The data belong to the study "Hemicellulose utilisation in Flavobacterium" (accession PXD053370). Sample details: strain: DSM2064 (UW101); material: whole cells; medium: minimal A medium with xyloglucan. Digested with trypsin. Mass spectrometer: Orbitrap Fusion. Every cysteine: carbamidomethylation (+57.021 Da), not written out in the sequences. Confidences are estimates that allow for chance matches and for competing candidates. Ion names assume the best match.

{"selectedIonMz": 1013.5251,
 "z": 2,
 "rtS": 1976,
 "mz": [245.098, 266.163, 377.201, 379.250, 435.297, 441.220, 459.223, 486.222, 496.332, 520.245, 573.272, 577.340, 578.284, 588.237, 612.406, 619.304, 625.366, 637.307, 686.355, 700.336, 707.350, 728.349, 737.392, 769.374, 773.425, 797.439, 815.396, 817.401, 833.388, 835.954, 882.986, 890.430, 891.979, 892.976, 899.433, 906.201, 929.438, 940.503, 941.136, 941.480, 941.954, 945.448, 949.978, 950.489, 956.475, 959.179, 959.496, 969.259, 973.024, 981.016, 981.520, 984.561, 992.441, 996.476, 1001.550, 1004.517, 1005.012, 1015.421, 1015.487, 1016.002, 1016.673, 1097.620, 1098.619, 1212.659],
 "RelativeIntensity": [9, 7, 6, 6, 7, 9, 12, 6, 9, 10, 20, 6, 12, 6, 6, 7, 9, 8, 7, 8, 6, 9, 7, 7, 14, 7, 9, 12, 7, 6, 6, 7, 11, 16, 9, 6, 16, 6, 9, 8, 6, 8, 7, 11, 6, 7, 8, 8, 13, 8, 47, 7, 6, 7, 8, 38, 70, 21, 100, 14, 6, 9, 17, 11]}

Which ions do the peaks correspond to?
496.332 (y4+), 773.425 (y6+), 1097.620 (y9+), 245.098 (b2+), 459.223 (b4+), 573.272 (b5+), 686.355 (b6+), 815.396 (b7+), 929.438 (b8+), 266.163 (y2-H2O+), 441.220 (b4-H2O+), 1004.517 (parent-H2O++), 1005.012 (parent-NH3++)

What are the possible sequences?
M(ox)PLTNLENPQVYNVIHK
Reliability: near certain
Not ruled out: none

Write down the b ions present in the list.
b2, b4, b5, b6, b7 and b8.

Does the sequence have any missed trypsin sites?
The peptide contains none.

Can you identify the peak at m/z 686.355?
m/z 686.355, ion b6+, the first 6 residues (MPLTNL), charge 1+.

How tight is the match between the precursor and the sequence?
Taking 1013.5249 as the calculated m/z, the error equals +0.1 ppm.